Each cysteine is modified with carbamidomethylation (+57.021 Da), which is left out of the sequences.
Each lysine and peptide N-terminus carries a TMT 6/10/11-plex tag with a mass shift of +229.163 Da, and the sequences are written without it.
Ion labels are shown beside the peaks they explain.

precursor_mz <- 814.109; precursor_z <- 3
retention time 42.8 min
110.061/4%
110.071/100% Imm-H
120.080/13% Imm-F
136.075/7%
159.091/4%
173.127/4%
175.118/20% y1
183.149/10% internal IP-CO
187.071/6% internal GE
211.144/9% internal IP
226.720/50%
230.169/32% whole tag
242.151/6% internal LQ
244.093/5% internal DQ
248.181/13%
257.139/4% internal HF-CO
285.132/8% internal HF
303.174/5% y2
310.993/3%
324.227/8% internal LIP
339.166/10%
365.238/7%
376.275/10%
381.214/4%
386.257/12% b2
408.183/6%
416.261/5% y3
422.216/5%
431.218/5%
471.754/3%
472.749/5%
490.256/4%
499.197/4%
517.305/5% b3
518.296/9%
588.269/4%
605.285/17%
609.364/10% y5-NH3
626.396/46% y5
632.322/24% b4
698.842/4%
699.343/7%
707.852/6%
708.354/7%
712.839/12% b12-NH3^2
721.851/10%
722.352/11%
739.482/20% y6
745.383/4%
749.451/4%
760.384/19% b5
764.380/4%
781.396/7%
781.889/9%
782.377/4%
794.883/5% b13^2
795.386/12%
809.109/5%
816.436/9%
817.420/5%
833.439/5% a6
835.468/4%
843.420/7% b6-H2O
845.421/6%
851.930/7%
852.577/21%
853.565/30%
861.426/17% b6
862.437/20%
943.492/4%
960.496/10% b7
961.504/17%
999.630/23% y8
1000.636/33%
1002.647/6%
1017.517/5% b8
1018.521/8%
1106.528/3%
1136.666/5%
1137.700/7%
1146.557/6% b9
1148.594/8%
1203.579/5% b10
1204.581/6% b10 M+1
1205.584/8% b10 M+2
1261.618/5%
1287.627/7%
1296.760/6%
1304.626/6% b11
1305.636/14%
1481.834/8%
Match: GVMDQTVGEGTHFLIPILQR [0.99]
Modified residues: only the fixed ones
Theoretical neutral mass: 2439.3147 Da
Share of listed intensity explained: 49%
Protein match: Prohibitin-3, mitochondrial (PHB3, O04331)
Location: 49-68
Neutral mass: 2439.305 Da

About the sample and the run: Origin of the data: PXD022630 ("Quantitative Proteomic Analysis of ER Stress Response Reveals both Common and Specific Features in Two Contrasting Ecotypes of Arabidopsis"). The sample was sourced from Arabidopsis thaliana. Recorded for this sample: material: whole seedlings. The digesting enzyme was trypsin. Setup: Q Exactive, HCD.